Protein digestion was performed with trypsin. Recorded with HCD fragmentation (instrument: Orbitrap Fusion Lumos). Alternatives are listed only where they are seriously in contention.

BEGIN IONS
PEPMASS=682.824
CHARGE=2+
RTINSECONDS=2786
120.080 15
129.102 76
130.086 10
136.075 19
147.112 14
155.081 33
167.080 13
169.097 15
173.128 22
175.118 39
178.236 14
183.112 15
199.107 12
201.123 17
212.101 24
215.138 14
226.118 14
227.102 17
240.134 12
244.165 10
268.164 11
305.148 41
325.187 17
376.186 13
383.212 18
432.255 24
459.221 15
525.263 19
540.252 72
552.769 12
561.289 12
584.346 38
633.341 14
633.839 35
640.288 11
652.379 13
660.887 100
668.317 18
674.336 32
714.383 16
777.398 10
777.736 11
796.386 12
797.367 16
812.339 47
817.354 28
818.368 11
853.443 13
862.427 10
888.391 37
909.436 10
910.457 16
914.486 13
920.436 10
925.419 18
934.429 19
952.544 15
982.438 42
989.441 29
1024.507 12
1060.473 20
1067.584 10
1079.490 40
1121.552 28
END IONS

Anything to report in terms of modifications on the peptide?
No, nothing to report.

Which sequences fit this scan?
GDIPGLGDDGYGTK
Match confidence: secure

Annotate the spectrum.
129.102 is y1-H2O+; 130.086 is y1-NH3+; 136.075 is immonium Y; 147.112 is y1+; 268.164 is internal IPG; 325.187 is internal PGLG; 525.263 is y5+; 540.252 is y11++; 640.288 is y6+; 812.339 is y8+; 925.419 is y9+; 982.438 is y10+; 1079.490 is y11+

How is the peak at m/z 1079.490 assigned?
That peak, m/z 1079.490, is y11+: the last 11 residues (PGLGDDGYGTK), charge 1+.

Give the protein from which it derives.
Disks large homolog 2 (Dlg2, Q91XM9), residues 626 to 639.